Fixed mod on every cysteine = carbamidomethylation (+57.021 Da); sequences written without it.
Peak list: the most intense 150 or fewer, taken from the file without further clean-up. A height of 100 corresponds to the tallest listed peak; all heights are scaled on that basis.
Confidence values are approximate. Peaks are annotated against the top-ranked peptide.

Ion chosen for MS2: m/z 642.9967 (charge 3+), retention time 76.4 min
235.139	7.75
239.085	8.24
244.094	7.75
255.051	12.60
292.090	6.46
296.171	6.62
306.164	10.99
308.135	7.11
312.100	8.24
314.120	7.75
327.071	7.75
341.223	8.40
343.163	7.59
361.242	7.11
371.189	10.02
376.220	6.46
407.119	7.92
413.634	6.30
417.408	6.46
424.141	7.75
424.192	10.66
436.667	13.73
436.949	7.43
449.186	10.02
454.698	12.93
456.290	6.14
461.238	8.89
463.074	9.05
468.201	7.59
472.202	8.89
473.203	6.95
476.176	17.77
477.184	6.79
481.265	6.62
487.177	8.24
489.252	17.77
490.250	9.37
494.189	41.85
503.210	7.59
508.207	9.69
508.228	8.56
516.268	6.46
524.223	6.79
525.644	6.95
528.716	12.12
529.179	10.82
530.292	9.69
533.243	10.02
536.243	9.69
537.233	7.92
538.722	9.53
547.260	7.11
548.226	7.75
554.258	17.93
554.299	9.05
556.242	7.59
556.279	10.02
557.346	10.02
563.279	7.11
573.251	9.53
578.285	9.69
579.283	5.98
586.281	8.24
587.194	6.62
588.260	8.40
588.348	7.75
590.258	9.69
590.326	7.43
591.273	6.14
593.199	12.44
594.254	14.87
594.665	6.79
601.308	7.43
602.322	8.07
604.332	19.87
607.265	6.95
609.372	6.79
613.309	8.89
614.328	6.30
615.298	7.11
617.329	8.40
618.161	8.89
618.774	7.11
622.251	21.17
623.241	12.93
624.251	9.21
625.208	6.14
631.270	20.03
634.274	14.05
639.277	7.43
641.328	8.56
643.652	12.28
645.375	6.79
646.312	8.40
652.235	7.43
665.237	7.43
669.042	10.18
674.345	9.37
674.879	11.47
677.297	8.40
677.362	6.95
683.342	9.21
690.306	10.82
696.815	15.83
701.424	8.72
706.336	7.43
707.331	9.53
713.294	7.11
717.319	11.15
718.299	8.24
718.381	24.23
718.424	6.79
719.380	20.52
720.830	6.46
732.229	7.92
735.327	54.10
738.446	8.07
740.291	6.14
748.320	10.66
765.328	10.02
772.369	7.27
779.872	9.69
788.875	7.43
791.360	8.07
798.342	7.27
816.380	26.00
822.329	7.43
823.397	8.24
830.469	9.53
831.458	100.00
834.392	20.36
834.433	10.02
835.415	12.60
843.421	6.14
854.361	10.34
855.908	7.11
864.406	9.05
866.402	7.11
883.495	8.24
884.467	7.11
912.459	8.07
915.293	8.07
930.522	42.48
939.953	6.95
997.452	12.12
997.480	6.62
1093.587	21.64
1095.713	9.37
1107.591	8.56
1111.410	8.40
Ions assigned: 361.242 y3, 604.332 y5, 718.381 y6, 831.458 y7, 930.522 y8, 1093.587 y9, 494.189 b5, 622.251 b6, 735.327 b7, 834.392 b8, 997.452 b9, 476.176 b5-H2O, 717.319 b7-H2O, 718.299 b7-NH3, 816.380 b8-H2O, 594.254 a6, 707.331 a7, 244.094 int. GGE, 376.220 int. LVY, 477.184 b5-H2O isotope, 719.380 y6 isotope
Potential peptides:
- SGGEYQLVYVLNQDTIK (prob. 99%)
PTMs: none; Monoisotopic mass: 1925.9735 Da; Intensity explained: 30%; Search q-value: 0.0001

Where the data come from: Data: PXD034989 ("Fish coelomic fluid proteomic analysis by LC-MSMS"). Protein cleavage by trypsin. Run on timsTOF Pro.